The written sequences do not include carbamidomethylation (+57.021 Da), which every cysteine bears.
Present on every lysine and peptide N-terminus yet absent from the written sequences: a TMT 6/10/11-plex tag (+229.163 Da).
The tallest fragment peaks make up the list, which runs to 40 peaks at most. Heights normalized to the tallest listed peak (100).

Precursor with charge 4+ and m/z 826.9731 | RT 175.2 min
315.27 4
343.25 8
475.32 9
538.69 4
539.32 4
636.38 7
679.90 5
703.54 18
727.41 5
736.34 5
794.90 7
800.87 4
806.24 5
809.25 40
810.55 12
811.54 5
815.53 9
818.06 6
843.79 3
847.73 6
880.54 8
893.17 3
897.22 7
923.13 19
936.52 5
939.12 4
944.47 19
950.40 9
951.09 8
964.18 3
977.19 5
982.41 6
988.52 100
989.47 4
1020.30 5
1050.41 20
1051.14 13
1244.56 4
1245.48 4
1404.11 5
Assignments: 475.32 [y2 +VK] | 703.54 [y8^2+] | 810.55 [y10^2+ +VD] | 809.25 [y15^3+] | 847.73 [y16^3+ +D] | 923.13 [y18^3+ +PE] | 988.52 [y20^3+ +PV] | 343.25 [b1 +I] | 539.32 [b3 +PV] | 636.38 [b4 +P] | 880.54 [b6 +ED] | 843.79 [b11^2+] | 893.17 [b12^2+ +V] | 1050.41 [b15^2+ +DAE] | 315.27 [a1]
Putative peptide: IPVPEDKYTALVDAEEKEDVK
Est. probability: 99%
Theoretical neutral mass: 3303.8625 Da; Intensity explained: 63%; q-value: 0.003; Organism: Rattus norvegicus; Measured neutral mass: 3303.863 Da; Order not fixed by the main ion series: P2-V3, K7-L11, A14-E15, E16-D19, V20-K21

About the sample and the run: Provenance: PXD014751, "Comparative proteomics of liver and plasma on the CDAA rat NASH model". The specimen is from Rattus norvegicus. Experimental condition: strain: Han Wistar (RjHan:WI); time: 12 weeks on diet; diet: CDAA and CSAA animals mixed in one TMT plex. Enzyme used for proteolysis: trypsin. MS/MS on Orbitrap Fusion Lumos, fragmentation by CID. Fragment masses are of low resolution, good to about 0.5 m/z.